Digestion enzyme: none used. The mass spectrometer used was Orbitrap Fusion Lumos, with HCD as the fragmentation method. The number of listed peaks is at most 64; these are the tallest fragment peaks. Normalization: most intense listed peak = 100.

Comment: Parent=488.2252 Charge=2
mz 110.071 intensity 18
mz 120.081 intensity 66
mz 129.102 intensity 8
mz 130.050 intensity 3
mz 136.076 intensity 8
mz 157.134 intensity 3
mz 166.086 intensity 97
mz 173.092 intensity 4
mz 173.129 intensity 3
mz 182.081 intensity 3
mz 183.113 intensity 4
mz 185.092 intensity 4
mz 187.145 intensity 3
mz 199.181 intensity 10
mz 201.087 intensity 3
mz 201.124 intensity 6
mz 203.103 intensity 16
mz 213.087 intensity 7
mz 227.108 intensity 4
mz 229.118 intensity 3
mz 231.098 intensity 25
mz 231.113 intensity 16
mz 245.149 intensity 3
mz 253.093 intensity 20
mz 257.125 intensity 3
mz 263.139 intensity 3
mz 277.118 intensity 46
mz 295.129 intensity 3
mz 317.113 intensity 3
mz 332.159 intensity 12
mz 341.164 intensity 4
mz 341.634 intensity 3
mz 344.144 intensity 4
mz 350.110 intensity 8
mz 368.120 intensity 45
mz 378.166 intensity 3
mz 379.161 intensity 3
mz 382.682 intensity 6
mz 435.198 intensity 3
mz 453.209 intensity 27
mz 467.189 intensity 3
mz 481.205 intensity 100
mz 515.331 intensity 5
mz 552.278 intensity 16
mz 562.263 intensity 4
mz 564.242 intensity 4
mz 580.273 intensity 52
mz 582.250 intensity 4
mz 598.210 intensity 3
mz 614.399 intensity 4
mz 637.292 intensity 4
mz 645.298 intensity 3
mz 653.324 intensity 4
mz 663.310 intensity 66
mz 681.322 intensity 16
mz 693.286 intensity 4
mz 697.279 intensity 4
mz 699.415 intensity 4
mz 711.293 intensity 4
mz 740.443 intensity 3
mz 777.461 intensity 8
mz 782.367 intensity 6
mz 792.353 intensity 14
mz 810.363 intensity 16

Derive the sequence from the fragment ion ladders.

In neutral form, the 2+ precursor at m/z 488.2252 has a mass of 974.436 Da.

The b ions, taken from the N-terminus, build up from a proton (1.007):
b2 253.093: +252.086 = perhaps D + H (order unknown)
b3 368.120: +115.027 = D
b4 481.205: +113.085 = L/I
b5 580.273: +99.068 = V
b6 681.322: +101.049 = T
b7 810.363: +129.041 = E
End of the b ladder to MH+ - H2O: 147.07 = F

Putting the steps together: {252.086}DLVTEF. This is not a full sequence. Any L could be I.

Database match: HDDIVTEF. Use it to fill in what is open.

HD accounts for the 252.086 gap (calc. 252.086).
The whole peptide comes to 974.435 Da, against 974.436 measured.

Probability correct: 99%
What each peak is: 110.071 -> imm. H; 120.081 -> imm. F; 166.086 -> y1; 173.129 -> internal-VT-CO; 183.113 -> internal-VT-H2O; 201.124 -> internal-VT; 203.103 -> internal-TE-CO; 213.087 -> internal-TE-H2O; 229.118 -> internal-DI; 231.098 -> internal-TE; 253.093 -> b2; 277.118 -> y2-H2O; 295.129 -> y2; 332.159 -> b6-H2O 2+; 341.164 -> b6 2+; 344.144 -> internal-DDI; 350.110 -> b3-H2O; 368.120 -> b3; 378.166 -> y3-H2O; 453.209 -> a4; 481.205 -> b4; 552.278 -> a5; 562.263 -> b5-H2O; 580.273 -> b5; 653.324 -> a6; 663.310 -> b6-H2O; 681.322 -> b6; 782.367 -> a7; 792.353 -> b7-H2O; 810.363 -> b7